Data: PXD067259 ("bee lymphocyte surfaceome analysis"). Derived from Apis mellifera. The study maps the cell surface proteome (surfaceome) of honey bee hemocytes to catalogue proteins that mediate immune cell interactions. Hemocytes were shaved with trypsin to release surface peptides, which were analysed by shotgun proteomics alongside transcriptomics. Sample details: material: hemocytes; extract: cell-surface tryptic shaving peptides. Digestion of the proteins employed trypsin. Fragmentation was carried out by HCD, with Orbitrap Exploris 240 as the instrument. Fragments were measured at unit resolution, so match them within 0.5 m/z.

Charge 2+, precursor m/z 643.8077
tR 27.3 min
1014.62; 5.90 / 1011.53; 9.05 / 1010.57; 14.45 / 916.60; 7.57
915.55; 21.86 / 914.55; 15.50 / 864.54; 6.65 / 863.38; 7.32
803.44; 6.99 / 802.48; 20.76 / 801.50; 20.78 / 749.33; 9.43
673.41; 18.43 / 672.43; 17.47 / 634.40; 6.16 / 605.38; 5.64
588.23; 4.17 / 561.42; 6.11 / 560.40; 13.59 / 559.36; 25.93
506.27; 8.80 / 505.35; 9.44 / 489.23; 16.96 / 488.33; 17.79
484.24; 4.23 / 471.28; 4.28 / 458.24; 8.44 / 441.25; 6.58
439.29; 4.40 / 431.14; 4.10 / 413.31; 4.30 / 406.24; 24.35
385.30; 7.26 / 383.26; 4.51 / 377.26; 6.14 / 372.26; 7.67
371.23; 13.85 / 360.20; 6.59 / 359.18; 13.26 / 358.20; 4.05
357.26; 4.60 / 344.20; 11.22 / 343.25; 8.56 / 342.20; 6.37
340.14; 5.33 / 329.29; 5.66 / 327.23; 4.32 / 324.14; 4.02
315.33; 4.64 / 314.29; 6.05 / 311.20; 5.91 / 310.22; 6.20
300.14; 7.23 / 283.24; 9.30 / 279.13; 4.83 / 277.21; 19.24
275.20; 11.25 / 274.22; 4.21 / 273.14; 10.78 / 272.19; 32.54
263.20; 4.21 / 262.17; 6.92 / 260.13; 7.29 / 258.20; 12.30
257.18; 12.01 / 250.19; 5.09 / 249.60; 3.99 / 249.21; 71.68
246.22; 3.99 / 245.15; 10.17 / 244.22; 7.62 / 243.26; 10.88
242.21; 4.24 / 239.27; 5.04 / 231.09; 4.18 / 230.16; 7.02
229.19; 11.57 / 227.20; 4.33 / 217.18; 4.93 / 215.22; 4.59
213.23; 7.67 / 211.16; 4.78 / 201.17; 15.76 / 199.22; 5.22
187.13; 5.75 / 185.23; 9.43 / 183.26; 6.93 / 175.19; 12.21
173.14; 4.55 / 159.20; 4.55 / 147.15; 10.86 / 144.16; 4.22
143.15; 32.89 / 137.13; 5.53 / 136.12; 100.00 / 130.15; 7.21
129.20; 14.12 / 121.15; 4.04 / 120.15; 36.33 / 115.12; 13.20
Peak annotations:
147.15 y1
275.20 y2
505.35 y4
634.40 y5
749.33 y6
1010.57 y8
277.21 b2
129.20 y1-H2O
257.18 y2-H2O
258.20 y2-NH3
488.33 y4-NH3
249.21 a2
406.24 y3 or b3-H2O
120.15 F immonium
136.12 Y immonium
1011.53 y8 13C
Matches:
* LYFNDEVMQK | 0.99
PTMs: none
Chemical formula: C58H87N13O18S
Theoretical neutral mass: 1285.6013 Da
Mass error: -0.3 ppm
Share of listed intensity explained: 34%
Bond coverage: 6 of 9
Taxon: Apis mellifera
Observed mass: 1285.601 Da
Peptide ends: one end was not made by the enzyme
Order taken from the database: L1-Y2, F3-N4, V7-M8